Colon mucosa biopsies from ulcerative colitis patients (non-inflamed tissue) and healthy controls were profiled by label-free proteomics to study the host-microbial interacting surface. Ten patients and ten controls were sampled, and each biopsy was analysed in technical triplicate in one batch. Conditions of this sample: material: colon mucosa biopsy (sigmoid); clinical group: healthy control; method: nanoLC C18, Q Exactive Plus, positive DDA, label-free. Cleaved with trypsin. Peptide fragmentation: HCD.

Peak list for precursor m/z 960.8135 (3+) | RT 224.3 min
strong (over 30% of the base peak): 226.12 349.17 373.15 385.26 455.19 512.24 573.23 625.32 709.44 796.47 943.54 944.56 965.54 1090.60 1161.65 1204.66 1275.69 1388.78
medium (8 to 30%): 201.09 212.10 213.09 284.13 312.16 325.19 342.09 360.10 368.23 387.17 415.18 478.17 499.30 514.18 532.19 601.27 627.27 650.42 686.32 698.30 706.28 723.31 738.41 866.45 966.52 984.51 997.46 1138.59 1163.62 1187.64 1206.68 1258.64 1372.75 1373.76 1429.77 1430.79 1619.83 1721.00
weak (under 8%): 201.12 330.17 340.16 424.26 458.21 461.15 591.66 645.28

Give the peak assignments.
349.17 y(3) | 512.24 y(4) | 625.32 y(5) | 738.41 y(6) | 866.45 y(7) | 965.54 y(8) | 1161.65 y(10) | 1275.69 y(11) | 1372.75 y(12) | 1429.77 y(13) | 201.09 b(2) | 387.17 b(3) | 458.21 b(4) | 573.23 b(5) | 686.32 b(6) | 997.46 b(9) | 312.16 int(DPV) | 325.19 int(VPQ) | 340.16 int(PQN) | 373.15 int(WAD) | 415.18 int(ADID) | 424.26 int(PVVQ) | 455.19 int(PQND) | 650.42 int(PVVQII)

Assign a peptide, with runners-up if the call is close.
AEWADIDPVPQNDGPNPVVQIIYSDK
Est. probability: 0.99
Close rivals: nothing close

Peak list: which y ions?
y3, y4, y5, y6, y7, y8, y10, y11, y12 and y13.